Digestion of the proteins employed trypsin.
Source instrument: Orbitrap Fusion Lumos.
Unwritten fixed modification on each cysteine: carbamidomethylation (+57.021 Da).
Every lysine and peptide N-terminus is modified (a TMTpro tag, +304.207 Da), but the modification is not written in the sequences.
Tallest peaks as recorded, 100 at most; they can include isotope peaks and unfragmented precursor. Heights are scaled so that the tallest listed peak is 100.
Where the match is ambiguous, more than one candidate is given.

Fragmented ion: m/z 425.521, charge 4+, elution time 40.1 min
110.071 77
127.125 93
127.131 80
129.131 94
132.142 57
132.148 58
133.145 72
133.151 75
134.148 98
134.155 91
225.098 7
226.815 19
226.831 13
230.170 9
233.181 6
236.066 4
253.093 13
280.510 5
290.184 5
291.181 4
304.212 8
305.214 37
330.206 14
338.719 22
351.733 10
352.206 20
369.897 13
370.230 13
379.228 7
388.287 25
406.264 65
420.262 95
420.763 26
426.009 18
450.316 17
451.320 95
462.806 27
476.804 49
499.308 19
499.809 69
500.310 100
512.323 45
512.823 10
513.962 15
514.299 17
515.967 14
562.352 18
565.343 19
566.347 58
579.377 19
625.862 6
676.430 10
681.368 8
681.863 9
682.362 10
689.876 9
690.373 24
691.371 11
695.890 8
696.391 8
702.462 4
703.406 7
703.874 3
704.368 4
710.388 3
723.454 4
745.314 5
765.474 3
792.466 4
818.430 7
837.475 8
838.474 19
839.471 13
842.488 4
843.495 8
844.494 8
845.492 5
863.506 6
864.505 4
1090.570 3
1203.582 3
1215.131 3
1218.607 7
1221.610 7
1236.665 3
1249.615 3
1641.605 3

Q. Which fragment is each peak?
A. 451.320 is y1 +K; 579.377 is y2 +Q; 676.430 is y3 +P; 338.719 is y3^2; 499.308 is y6^2 +HIA; 702.462 is b3 +RLQ; 351.733 is b3^2; 420.262 is b4^2 +H; 280.510 is b4^3; 476.804 is b5^2 +I; 512.323 is b6^2 +A; 562.352 is y2-NH3; 330.206 is y3-NH3^2; 110.071 is H immonium; 305.214 is intact tag; 127.125 is reporter; 127.131 is reporter; 129.131 is reporter; 132.142 is reporter; 132.148 is reporter; 133.145 is reporter; 133.151 is reporter; 134.148 is reporter; 134.155 is reporter; 420.763 is b4^2 isotope; 512.823 is b6^2 isotope

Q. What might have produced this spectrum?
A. RLQHIAPQK [near certain]

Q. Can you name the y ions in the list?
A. y1, y2, y3 and y6.

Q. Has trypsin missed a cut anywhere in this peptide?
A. 1, after R1.

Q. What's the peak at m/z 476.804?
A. The peak at m/z 476.804 is b5^2: the first 5 residues (RLQHI), charge 2+.